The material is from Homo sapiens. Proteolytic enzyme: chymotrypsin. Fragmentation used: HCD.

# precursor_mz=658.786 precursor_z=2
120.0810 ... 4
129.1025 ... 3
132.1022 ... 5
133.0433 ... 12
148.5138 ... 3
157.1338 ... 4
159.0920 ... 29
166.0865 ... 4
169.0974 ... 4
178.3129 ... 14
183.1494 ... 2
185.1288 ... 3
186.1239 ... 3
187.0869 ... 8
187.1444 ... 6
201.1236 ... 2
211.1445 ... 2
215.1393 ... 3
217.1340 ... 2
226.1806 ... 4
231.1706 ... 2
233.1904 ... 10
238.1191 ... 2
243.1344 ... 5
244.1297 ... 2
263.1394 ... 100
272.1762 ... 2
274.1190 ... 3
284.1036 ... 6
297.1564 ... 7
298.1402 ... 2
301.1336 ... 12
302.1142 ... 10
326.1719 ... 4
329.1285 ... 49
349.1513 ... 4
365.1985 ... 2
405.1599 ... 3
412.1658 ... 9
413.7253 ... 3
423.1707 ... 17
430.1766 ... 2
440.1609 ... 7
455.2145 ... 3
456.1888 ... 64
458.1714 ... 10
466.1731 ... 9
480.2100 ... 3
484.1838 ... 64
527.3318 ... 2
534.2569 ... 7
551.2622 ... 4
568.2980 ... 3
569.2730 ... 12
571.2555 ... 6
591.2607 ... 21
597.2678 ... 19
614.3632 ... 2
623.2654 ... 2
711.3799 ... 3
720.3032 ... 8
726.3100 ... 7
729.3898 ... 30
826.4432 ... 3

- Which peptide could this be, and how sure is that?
  (pyro)-QADWIEPAC(cam)PF (near certain, 99%)

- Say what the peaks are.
  120.0810 Imm-F; 133.0433 Imm-C(cam); 159.0920 Imm-W; 166.0865 y(1); 169.0974 internal PA; 215.1393 internal IE-CO; 243.1344 internal IE; 263.1394 y(2); 274.1190 internal DW-CO; 298.1402 internal EPA; 302.1142 internal DW; 329.1285 internal PAC(cam); 405.1599 y(3)-H2O; 423.1707 y(3); 456.1888 a(4); 458.1714 internal EPAC(cam); 466.1731 b(4)-H2O; 484.1838 b(4); 569.2730 a(5); 591.2607 y(5); 597.2678 b(5); 720.3032 y(6); 726.3100 b(6)

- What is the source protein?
  Klotho (KL, Q9UEF7), residues 731 to 741.

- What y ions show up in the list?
  y1, y2, y3, y5 and y6.